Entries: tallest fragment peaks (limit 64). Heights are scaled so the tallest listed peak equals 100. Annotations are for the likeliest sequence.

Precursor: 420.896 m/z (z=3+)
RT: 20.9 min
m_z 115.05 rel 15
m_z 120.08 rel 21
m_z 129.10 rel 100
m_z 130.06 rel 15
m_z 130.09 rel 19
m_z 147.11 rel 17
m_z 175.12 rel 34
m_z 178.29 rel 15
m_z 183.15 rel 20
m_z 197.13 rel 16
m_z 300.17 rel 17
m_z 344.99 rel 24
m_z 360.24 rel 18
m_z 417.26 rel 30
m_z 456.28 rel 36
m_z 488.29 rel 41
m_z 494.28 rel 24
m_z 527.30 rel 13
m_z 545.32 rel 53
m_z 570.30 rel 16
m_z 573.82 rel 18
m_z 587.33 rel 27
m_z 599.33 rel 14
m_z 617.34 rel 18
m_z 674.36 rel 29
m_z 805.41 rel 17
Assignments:
  545.32 y3
  456.28 b4
  175.12 y1
  417.26 y2
  674.36 y4
  587.33 b5
  805.41 y5
  570.30 b5-NH3
Best candidate: KVVEMEQK(gg)R (prob. 99%)
Modifications: a diglycine remnant of ubiquitin on K8 | Share of listed intensity explained: 36% | Cleavages seen: 5 of 8 | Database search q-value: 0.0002 | Neutral mass: 1259.666 Da | Order not fixed by the main ion series: K1-E4

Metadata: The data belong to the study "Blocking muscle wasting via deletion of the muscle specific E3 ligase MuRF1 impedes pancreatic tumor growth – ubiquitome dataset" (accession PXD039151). Source species: Mus musculus. Recorded for this sample: material: tibialis anterior muscle (pooled); extract: diGly (K-ε-GG) ubiquitin remnant peptide enrichment. Protein cleavage by trypsin. Recorded with HCD fragmentation (instrument: Orbitrap Fusion Lumos).